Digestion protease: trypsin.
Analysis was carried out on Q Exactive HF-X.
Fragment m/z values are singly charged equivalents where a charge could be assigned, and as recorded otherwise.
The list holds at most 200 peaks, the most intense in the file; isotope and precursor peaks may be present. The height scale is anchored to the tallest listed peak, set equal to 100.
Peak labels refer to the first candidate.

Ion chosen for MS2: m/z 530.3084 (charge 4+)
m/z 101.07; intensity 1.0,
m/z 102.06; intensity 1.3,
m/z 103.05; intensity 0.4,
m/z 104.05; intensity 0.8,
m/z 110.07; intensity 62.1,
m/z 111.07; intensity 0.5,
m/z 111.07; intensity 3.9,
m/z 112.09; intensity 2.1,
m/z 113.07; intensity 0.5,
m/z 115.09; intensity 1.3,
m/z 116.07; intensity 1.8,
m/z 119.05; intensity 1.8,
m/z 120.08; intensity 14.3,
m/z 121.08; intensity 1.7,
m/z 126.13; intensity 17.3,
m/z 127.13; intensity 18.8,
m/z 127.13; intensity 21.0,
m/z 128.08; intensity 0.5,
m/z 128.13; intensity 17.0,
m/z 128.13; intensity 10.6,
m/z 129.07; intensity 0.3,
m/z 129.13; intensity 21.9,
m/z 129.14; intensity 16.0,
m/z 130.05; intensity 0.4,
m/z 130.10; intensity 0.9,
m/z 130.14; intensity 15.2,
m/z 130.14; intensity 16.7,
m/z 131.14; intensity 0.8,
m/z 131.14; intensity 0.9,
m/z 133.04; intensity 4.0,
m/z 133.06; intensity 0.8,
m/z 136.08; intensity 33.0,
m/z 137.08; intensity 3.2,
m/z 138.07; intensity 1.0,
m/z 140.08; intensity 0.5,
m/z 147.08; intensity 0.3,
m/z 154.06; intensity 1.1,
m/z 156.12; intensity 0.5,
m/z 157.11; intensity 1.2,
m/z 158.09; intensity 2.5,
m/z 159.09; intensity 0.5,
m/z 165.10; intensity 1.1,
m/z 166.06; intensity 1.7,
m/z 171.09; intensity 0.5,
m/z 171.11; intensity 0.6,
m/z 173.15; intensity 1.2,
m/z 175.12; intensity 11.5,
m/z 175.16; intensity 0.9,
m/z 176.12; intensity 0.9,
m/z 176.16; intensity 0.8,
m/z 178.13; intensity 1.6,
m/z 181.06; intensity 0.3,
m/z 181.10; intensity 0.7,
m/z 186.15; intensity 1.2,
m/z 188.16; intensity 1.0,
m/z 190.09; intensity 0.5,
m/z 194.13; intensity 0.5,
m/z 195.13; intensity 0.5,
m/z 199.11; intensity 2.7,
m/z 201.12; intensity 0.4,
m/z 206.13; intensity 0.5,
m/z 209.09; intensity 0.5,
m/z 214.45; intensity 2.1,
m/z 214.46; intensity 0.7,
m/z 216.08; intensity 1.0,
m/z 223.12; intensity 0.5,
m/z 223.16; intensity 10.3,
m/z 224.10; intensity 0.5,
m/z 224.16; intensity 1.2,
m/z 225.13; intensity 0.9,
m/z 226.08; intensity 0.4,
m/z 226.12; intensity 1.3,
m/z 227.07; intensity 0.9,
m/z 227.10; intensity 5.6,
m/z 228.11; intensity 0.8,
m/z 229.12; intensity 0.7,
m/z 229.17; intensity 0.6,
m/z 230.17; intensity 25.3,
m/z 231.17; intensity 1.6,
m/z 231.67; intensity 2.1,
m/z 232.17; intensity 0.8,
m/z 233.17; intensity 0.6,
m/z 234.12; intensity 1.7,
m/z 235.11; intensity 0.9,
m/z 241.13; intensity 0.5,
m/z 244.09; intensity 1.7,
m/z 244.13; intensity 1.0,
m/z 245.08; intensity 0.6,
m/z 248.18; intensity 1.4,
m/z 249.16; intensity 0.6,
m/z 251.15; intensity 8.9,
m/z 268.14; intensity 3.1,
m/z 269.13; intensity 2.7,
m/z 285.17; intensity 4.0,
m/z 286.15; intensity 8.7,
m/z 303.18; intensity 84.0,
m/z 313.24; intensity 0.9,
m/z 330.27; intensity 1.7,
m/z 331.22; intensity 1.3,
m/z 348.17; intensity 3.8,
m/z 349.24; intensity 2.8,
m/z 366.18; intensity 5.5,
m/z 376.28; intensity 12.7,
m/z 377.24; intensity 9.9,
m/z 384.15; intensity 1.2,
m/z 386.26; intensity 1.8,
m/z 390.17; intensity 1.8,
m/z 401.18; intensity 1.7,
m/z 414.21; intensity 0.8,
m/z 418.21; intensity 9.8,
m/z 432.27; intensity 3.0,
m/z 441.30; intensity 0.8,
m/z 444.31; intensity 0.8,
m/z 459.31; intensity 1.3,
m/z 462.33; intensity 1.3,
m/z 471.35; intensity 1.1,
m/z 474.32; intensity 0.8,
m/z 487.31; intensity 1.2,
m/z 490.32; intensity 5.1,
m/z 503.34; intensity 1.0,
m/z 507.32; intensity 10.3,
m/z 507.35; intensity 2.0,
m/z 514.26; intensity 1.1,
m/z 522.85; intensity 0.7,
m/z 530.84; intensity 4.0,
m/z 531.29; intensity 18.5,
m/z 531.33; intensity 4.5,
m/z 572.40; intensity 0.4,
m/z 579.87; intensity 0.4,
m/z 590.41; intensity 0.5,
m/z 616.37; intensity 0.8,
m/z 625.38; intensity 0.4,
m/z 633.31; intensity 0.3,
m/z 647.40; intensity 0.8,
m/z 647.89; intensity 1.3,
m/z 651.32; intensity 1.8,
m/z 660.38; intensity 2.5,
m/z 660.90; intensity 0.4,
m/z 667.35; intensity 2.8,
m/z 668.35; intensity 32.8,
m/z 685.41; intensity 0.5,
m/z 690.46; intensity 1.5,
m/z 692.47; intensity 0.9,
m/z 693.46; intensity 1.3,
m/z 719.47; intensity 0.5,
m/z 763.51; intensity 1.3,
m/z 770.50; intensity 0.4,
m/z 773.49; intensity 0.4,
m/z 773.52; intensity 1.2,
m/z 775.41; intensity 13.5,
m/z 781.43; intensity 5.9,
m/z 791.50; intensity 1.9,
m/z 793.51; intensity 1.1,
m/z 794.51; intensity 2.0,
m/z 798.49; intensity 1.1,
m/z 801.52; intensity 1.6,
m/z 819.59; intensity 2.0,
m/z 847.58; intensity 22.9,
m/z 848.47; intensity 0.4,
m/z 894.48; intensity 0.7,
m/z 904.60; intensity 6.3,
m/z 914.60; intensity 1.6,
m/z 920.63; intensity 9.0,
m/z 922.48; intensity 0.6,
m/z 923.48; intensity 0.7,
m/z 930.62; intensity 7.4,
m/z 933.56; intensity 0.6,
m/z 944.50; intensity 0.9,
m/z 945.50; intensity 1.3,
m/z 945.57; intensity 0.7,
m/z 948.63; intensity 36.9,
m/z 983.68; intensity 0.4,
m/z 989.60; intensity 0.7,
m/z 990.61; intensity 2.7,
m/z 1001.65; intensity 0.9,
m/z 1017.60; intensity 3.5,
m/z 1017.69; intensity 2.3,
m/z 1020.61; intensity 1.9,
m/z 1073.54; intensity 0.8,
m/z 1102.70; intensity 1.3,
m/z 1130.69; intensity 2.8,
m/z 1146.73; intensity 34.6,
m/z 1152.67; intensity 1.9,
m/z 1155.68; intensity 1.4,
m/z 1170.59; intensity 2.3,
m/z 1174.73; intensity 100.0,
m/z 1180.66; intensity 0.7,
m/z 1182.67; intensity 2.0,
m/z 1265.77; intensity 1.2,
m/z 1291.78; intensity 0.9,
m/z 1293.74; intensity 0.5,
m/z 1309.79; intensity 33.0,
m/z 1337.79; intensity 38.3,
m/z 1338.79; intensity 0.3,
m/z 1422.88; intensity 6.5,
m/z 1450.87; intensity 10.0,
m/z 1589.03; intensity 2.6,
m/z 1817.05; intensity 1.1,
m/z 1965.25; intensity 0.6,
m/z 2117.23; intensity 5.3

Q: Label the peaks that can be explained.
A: b6 1174.73; y2 303.18; H immonium 110.07; b7 1337.79; b4 948.63; a6 1146.73; Y immonium 136.08; a7 1309.79; y5 668.35; whole tag 230.17; b3 847.58; reporter ion 129.13; reporter ion 127.13; reporter ion 127.13; reporter ion 126.13; reporter ion 128.13; reporter ion 130.14; reporter ion 129.14; reporter ion 130.14; F immonium 120.08; y1 175.12; reporter ion 128.13; LH-CO internal 223.16; b8 1450.87; b1 377.24; y3 418.21; a4 920.63; LH internal 251.15; y2-NH3 286.15; b4-H2O 930.62; a8 1422.88; y6 781.43; PE internal 227.10; HID internal 366.18; b2 490.32; y2-H2O 285.17; H immonium M+1 111.07; Y immonium M+1 137.08; a1 349.24; TP internal 199.11; y1-NH3 158.09; y9 1170.59; R-NH3 immonium 112.09; a3 819.59; y5-NH3 651.32; PEY internal 390.17; F immonium M+1 121.08; y3-NH3 401.18; DQ internal 244.09; whole tag M+1 231.17; K(tmt)T internal 459.31; a2 462.33; E immonium 102.06; y1-H2O 157.11; LH-CO internal M+1 224.16; IK(tmt) internal 471.35; y4-NH3 514.26; Q immonium 101.07; y1 M+1 176.12; reporter ion 131.14; y7 944.50; reporter ion 131.14; YLH internal 414.21; K(tmt)T-H2O internal 441.30; PE internal M+1 228.11; y8 1073.54; TP-H2O internal 181.10; ID internal 229.12; TP-CO internal 171.11; PE-H2O internal 209.09; K(tmt)TPE internal 685.41; ID-CO internal 201.12; IK(tmt)T internal 572.40; b7 M+1 1338.79

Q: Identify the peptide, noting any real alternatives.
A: (tmt)-FIK(tmt)TPEYLHIDQR - confident, 99%